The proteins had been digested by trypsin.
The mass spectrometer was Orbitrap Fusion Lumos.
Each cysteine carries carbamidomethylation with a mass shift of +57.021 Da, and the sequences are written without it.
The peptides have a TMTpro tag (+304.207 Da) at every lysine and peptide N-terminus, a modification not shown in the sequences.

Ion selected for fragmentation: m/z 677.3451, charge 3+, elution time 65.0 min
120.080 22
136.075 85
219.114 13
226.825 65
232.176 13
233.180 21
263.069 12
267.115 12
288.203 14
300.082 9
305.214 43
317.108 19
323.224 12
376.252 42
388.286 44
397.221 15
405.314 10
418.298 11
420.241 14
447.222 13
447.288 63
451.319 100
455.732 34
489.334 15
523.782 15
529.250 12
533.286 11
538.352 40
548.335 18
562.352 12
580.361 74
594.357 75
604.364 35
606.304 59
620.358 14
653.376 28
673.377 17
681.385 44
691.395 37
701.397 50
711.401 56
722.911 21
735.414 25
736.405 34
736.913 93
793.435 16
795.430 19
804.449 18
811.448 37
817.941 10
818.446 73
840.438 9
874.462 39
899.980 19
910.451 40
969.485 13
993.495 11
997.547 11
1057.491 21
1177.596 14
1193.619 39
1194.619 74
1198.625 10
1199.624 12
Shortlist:
1. AAFSNDM(+15.99)VYMEK (99%)
Modifications: oxidation on M7
Chemical formula: C77[13C]14H142N16[15N]4O27S2
Precursor mass error: -0.5 ppm
Matched intensity: 39%
Cleavages seen: 11 of 11
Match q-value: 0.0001
Neutral mass: 2029.013 Da
Order taken from the database: none
Fragment assignments: 451.319 y1, 136.075 imm Y, 594.357 b3, 580.361 y2, 447.288 b2, 711.401 y3, 681.385 b4, 305.214 cleaved tag, 376.252 b1, 910.451 b6, 874.462 y4, 120.080 imm F, 1057.491 b7, 795.430 b5, 317.108 SND internal, 562.352 y2-18, 993.495 b7-64
Likely co-fragmented peptide: ALDSYDKAYYVGTDSK (4+, m/z 677.87): 489.334 b2, 538.352 y2, 604.364 b3, 653.376 y3, 691.395 b4, 811.448 y5, 969.485 b6